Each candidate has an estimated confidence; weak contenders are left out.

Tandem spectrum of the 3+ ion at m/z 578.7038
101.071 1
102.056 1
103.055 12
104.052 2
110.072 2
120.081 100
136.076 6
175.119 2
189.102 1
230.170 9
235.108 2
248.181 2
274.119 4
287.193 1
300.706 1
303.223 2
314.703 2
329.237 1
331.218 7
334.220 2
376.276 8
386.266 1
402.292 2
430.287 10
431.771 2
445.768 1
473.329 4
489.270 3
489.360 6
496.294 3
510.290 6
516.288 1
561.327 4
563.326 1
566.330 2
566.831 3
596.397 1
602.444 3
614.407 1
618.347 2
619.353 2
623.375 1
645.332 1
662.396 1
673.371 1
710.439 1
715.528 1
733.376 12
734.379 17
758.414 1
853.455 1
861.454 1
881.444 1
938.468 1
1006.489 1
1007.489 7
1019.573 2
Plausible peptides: {"(tmt)-RLEVYELLLK(tmt)": "90%"}
Modified residues: a TMT 6/10/11-plex tag on the N-terminus and a TMT 6/10/11-plex tag on K10 | Theoretical neutral mass: 1733.0857 Da | Precursor mass error: +2.2 ppm | Explained intensity: 18% | Backbone bonds with an ion: 6 of 9 | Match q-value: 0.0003 | Species: Felis catus | Observed mass: 1733.090 Da
Fragment matches: 230.170 [whole tag], 376.276 [y1+], 136.076 [imm Y], 489.360 [y2+], 510.290 [b6++], 566.831 [b7++], 602.444 [y3+], 314.703 [b3++], 1019.573 [b6+], 445.768 [b5++], 102.056 [imm E], 715.528 [y4+], 710.439 [b4-NH3+], 623.375 [b8++]

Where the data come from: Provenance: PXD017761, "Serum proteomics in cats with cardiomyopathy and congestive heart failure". The sample derives from Felis catus. Serum proteins reduced (DTT), alkylated (IAA), acetone-precipitated, trypsin-digested, TMT sixplex labelled with pooled internal standard (126); nanoLC C18 120 min gradient on Q Exactive Plus, positive DDA Top8, HCD. Proteins were digested with trypsin.